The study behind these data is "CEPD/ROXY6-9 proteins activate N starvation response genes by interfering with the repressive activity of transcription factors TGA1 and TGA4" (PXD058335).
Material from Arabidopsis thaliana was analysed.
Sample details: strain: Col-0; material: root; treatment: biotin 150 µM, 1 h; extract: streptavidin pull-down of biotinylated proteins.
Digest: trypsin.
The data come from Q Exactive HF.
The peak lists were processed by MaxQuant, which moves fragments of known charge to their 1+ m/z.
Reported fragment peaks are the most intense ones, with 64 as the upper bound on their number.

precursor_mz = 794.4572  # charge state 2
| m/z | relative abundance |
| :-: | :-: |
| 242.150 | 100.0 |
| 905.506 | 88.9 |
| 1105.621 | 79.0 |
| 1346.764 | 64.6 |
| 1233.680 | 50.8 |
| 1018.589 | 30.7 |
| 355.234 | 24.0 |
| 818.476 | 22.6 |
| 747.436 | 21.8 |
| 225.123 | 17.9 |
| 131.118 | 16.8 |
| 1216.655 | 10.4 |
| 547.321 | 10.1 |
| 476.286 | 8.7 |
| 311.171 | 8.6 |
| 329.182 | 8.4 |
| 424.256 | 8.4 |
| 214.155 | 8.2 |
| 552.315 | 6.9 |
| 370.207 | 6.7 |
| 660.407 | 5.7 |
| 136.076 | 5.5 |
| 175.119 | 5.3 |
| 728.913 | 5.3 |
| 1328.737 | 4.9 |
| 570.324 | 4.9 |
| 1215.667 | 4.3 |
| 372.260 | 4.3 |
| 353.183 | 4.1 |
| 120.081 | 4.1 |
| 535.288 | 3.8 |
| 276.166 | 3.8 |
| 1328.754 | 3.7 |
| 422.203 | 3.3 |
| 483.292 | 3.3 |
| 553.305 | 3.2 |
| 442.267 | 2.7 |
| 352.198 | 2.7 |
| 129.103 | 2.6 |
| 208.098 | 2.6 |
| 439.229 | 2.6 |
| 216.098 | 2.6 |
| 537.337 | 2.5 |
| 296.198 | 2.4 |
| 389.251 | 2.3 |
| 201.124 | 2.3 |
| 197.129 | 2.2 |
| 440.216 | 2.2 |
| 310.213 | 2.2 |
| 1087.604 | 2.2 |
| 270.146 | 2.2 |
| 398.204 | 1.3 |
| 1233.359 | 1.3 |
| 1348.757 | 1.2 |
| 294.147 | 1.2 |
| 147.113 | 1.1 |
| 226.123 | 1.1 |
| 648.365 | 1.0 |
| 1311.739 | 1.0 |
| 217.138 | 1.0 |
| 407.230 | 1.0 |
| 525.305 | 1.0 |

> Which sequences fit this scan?
1. IQLQSISASLASLTR (0.99)

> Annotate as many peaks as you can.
{"175.12": "y1", "276.17": "y2", "389.25": "y3", "476.29": "y4", "547.32": "y5", "660.41": "y6", "747.44": "y7", "818.48": "y8", "905.51": "y9", "1018.59": "y10", "1105.62": "y11", "1233.68": "y12", "1346.76": "y13", "242.15": "b2", "355.23": "b3", "483.29": "b4", "570.32": "b5", "1087.60": "y11-H2O", "1215.67": "y12-H2O", "1216.66": "y12-NH3", "1328.75": "y13-H2O", "728.91": "y14-H2O++", "225.12": "b2-NH3", "552.32": "b5-H2O", "214.16": "a2", "201.12": "internal-SI", "216.10": "internal-QS", "311.17": "internal-LQS-H2O", "329.18": "internal-LQS", "370.21": "internal-QLQ", "442.27": "internal-LQSI"}

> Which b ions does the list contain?
b2, b3, b4 and b5.

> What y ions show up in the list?
y1, y2, y3, y4, y5, y6, y7, y8, y9, y10, y11, y12 and y13.